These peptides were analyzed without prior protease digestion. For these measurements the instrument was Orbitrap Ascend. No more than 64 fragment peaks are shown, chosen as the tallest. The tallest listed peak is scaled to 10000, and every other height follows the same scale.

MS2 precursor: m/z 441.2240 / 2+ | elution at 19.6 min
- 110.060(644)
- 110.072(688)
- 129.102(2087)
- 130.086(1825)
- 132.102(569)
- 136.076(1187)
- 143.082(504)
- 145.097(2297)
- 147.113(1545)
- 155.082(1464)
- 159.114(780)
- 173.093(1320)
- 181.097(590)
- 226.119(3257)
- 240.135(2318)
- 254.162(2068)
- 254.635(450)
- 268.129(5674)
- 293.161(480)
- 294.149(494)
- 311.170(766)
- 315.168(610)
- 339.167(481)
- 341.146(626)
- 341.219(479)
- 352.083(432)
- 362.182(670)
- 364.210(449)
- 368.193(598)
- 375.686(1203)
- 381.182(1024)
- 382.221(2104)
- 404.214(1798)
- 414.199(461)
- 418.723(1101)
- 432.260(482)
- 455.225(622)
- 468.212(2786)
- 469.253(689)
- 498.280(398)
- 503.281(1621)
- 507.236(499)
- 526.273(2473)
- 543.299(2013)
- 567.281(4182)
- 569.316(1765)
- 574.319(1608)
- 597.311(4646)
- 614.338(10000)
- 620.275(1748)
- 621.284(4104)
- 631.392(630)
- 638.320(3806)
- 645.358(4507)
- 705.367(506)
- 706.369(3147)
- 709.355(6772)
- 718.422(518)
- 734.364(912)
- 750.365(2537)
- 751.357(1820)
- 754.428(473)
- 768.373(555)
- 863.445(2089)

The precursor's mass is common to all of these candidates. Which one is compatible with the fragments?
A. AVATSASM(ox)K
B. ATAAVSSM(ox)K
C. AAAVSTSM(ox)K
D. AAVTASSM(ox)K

Candidate B.

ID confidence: 0.99
Annotated peaks: 129.102 -> y1-H2O+, 130.086 -> y1-NH3+, 145.097 -> a2+, 147.113 -> y1+, 155.082 -> b2-H2O+, 173.093 -> b2+, 226.119 -> b3-H2O+, 294.149 -> y2+, 315.168 -> b4+, 381.182 -> y3+, 404.214 -> y4-CH4SO+, 468.212 -> y4+, 503.281 -> y5-CH4SO+, 567.281 -> y5+, 574.319 -> y6-CH4SO+, 638.320 -> y6+, 645.358 -> y7-CH4SO+, 709.355 -> y7+